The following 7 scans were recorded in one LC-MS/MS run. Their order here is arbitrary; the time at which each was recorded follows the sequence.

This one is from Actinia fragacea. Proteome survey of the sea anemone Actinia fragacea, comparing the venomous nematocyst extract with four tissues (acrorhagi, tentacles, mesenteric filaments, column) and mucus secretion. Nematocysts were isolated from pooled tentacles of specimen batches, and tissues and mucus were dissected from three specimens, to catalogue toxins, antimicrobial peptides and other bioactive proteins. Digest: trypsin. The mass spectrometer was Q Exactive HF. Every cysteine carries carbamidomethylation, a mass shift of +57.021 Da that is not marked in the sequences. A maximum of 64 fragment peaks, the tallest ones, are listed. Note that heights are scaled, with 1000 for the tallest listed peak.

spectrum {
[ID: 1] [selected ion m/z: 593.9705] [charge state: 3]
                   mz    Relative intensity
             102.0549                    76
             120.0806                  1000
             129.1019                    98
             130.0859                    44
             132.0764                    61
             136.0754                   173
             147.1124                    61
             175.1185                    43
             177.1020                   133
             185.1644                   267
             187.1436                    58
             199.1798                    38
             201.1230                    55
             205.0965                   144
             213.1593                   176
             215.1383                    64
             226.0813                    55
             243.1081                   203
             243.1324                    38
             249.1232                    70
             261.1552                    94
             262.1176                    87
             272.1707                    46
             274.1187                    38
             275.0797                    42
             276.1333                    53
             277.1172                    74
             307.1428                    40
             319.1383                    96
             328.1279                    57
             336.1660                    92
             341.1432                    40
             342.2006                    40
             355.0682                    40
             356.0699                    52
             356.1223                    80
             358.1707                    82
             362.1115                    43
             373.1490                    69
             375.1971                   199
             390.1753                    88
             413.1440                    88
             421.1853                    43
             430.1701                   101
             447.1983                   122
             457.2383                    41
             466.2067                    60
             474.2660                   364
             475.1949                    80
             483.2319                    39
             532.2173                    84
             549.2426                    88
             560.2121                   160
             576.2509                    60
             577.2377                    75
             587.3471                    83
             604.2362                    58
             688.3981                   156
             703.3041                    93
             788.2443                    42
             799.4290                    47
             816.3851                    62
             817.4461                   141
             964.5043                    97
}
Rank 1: LVESCNIFETIVNNK
Confidence: secure
What each peak is: 120.0806: immonium F | 474.2660: y4 | 185.1644: a2 | 375.1971: y3 | 213.1593: b2 | 688.3981: y6 | 817.4461: y7 | 129.1019: y1-H2O | 964.5043: y8 | 261.1552: y2 | 703.3041: b6 | 587.3471: y5 | 358.1707: y3-NH3 | 475.1949: internal SCNI | 102.0549: immonium E | 277.1172: internal FE | 249.1232: internal FE-CO | 215.1383: internal TI | 816.3851: b7 | 147.1124: y1 | 187.1436: internal TI-CO | 799.4290: y7-H2O | 130.0859: y1-NH3 | 362.1115: internal SCN | 275.0797: internal CN | 457.2383: y4-NH3 | 342.2006: b3
Eluted at 68.3 min

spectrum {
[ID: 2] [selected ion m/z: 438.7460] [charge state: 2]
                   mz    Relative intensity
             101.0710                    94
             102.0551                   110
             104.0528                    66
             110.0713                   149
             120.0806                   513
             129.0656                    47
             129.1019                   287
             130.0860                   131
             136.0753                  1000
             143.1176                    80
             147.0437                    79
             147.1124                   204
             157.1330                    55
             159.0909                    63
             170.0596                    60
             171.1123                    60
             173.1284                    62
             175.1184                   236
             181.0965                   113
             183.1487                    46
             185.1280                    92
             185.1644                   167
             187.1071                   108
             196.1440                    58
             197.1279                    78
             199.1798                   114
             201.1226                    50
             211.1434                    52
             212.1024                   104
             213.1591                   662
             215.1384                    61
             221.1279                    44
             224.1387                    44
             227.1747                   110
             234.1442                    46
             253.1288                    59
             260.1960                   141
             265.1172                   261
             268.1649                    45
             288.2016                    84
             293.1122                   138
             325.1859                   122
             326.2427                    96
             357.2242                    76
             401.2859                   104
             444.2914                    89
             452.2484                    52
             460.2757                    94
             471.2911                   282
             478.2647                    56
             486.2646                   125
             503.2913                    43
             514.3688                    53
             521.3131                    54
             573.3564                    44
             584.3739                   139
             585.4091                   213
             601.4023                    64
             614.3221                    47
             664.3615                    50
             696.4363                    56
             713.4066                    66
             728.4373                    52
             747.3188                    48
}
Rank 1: YELPNLK
Confidence: secure
What each peak is: 136.0753: immonium Y | 129.1019: y1-H2O | 471.2911: y4 | 265.1172: a2 | 147.1124: y1 | 260.1960: y2 | 584.3739: y5 | 293.1122: b2 | 130.0860: y1-NH3 | 325.1859: internal LPN | 102.0551: immonium E
Eluted at 41.0 min

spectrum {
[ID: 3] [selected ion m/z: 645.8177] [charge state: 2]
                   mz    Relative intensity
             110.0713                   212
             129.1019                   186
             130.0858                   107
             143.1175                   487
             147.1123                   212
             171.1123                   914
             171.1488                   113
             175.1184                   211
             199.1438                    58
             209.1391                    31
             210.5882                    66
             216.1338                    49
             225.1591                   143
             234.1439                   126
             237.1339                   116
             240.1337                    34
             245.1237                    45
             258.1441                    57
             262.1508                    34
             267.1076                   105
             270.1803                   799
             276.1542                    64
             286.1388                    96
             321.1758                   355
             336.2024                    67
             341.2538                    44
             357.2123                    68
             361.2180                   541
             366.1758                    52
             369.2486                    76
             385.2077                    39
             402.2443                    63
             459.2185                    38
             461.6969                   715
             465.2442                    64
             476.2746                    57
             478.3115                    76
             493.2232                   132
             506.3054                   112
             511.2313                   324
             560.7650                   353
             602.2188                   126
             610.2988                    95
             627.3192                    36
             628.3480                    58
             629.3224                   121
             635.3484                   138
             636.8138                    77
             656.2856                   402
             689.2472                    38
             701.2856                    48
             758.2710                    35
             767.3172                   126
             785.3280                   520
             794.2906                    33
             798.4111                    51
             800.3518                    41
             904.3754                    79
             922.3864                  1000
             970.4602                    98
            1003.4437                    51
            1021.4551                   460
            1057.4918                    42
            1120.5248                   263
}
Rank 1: AVVVHEYGDSSK
Confidence: secure
What each peak is: 922.3864: y8 | 171.1123: b2 | 270.1803: b3 | 461.6969: y8²⁺ | 785.3280: y7 | 143.1175: a2 | 1021.4551: y9 | 656.2856: y6 | 321.1758: y3 | 560.7650: y10²⁺ | 511.2313: y9²⁺ | 1120.5248: y10 | 147.1123: y1 | 110.0713: immonium H | 129.1019: y1-H2O | 635.3484: b6 | 493.2232: y5 | 234.1439: y2 | 767.3172: y7-H2O | 237.1339: internal VH | 171.1488: internal VV-CO | 506.3054: b5 | 130.0858: y1-NH3 | 267.1076: internal HE | 970.4602: b9 | 610.2988: y11²⁺ | 904.3754: y8-H2O | 636.8138: p-H2O²⁺ | 369.2486: b4 | 478.3115: a5 | 336.2024: internal VVH | 465.2442: internal VVHE | 199.1438: internal VV | 366.1758: internal VHE | 1003.4437: y9-H2O | 798.4111: b7 | 216.1338: y2-H2O | 341.2538: a4 | 1057.4918: b10 | 209.1391: internal VH-CO
Eluted at 14.4 min

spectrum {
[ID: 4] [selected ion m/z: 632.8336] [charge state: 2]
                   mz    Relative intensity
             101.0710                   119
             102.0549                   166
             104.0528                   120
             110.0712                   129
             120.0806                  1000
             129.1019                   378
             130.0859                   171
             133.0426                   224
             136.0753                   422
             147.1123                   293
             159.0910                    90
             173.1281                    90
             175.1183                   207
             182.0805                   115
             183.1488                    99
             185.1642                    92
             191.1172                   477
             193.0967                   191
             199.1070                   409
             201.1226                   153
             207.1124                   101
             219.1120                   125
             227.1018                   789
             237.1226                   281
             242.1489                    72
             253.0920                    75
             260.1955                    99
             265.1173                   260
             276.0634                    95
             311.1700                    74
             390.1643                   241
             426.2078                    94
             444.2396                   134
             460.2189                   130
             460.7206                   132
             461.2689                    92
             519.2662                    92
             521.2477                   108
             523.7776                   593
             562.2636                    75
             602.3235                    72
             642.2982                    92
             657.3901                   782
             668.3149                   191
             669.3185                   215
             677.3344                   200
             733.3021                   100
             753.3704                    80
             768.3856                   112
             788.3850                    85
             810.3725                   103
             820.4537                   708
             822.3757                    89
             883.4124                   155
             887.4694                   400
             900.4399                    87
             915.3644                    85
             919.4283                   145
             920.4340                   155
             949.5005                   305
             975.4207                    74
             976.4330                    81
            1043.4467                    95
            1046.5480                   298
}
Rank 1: AFPEYPVNSIK
Confidence: secure
What each peak is: 120.0806: immonium F | 227.1018: internal PE | 657.3901: y6 | 820.4537: y7 | 523.7776: y9²⁺ | 191.1172: a2 | 136.0753: immonium Y | 199.1070: internal PE-CO | 129.1019: y1-H2O | 949.5005: y8 | 1046.5480: y9 | 147.1123: y1 | 390.1643: internal PEY | 130.0859: y1-NH3 | 102.0549: immonium E | 201.1226: internal SI | 444.2396: y4-NH3 | 219.1120: b2 | 260.1955: y2 | 461.2689: y4 | 173.1281: internal SI-CO | 311.1700: internal PVN
Eluted at 47.1 min

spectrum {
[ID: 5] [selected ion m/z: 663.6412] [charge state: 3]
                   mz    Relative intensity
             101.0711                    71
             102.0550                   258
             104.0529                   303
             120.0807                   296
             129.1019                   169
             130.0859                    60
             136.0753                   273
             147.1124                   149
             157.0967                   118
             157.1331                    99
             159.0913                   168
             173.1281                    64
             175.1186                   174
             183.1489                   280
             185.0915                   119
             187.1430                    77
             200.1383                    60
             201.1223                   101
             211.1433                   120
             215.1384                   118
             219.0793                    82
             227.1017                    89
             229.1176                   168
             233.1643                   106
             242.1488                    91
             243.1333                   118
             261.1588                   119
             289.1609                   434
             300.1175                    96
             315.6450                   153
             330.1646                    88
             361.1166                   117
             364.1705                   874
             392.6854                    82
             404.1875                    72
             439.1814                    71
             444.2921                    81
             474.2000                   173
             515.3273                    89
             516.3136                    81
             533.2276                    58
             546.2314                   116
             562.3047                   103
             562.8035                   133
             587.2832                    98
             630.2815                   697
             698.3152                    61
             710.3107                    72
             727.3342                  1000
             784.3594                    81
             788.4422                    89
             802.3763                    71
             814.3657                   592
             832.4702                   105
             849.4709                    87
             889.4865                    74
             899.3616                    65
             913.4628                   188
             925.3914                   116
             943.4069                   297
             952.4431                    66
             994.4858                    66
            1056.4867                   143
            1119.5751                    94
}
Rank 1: IDMNLQSMLESPPEDNR
Confidence: secure
What each peak is: 727.3342: y6 | 364.1705: y6²⁺ | 630.2815: y5 | 814.3657: y7 | 289.1609: y2 | 104.0529: immonium M | 943.4069: y8 | 102.0550: immonium E | 175.1186: y1 | 474.2000: b4 | 229.1176: b2 | 315.6450: y5²⁺ | 1056.4867: y9 | 185.0915: internal SP | 157.0967: internal SP-CO | 243.1333: internal LE | 215.1384: internal LE-CO | 361.1166: internal DMN | 925.3914: y8-H2O | 201.1223: a2 | 587.2832: b5 | 242.1488: internal LQ | 227.1017: internal PE | 330.1646: internal LES | 219.0793: internal SM | 784.3594: b7-H2O | 710.3107: y6-NH3 | 404.1875: y3 | 439.1814: internal PPED | 101.0711: immonium Q | 802.3763: b7 | 698.3152: b6-NH3 | 533.2276: y4
Eluted at 68.2 min

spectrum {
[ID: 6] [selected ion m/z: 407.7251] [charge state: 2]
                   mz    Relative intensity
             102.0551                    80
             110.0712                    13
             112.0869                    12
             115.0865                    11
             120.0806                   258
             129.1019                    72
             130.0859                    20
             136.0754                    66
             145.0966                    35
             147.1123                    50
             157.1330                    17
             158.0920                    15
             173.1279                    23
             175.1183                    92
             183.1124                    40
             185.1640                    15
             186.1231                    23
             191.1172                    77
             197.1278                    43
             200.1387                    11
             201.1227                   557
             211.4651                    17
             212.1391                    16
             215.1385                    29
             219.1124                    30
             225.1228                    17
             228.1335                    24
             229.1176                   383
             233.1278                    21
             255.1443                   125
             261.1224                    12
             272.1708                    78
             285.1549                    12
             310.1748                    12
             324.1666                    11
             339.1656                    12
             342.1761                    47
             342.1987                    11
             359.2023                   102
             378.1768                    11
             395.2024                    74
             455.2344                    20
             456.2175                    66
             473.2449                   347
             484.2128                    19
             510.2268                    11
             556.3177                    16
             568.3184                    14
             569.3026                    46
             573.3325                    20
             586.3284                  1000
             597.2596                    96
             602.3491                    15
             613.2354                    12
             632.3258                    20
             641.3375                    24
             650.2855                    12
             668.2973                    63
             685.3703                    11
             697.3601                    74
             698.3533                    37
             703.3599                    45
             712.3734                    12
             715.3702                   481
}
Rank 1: VELNSPR
Confidence: secure
What each peak is: 586.3284: y5 | 201.1227: a2 | 715.3702: y6 | 229.1176: b2 | 473.2449: y4 | 255.1443: y2-NH3 | 359.2023: y3 | 175.1183: y1 | 102.0551: immonium E | 272.1708: y2 | 697.3601: y6-H2O | 456.2175: y4-NH3 | 342.1761: y3-NH3 | 569.3026: y5-NH3 | 228.1335: internal LN | 455.2344: y4-H2O | 158.0920: y1-NH3 | 568.3184: y5-H2O | 112.0869: immonium R-NH3 | 285.1549: y5-NH3²⁺ | 200.1387: internal LN-CO | 342.1987: b3
Eluted at 16.4 min

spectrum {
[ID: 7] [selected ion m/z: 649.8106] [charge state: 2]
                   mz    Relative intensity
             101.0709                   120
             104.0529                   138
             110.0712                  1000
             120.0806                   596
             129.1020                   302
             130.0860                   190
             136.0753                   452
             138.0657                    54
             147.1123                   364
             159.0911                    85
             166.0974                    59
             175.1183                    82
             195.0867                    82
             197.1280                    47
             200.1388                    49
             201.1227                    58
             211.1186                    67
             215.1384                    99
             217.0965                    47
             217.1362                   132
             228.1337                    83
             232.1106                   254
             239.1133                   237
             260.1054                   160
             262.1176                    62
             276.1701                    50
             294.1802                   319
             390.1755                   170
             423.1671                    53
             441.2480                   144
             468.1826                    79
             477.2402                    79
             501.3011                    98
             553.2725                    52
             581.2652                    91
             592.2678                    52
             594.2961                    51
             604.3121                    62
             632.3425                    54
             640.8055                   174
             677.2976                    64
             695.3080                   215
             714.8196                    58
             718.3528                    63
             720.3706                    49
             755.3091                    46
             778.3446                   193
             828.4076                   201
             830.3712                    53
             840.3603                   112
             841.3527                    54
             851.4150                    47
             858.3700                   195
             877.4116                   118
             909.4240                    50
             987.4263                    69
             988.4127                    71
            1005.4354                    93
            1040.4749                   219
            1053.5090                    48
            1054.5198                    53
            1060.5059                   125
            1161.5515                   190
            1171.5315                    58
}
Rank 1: HTDNINYFFK
Confidence: secure
What each peak is: 110.0712: immonium H | 120.0806: immonium F | 136.0753: immonium Y | 147.1123: y1 | 294.1802: y2 | 129.1020: y1-H2O | 239.1133: b2 | 695.3080: b6 | 858.3700: b7 | 130.0860: y1-NH3 | 1161.5515: y9 | 640.8055: p-H2O²⁺ | 441.2480: y3 | 1060.5059: y8 | 840.3603: b7-H2O | 1005.4354: b8 | 581.2652: b5 | 228.1337: internal NI | 468.1826: b4 | 988.4127: b8-NH3 | 987.4263: b8-H2O | 211.1186: a2 | 677.2976: b6-H2O | 718.3528: y5 | 604.3121: y4 | 830.3712: a7 | 553.2725: a5 | 276.1701: y2-H2O | 200.1388: internal NI-CO
Eluted at 41.5 min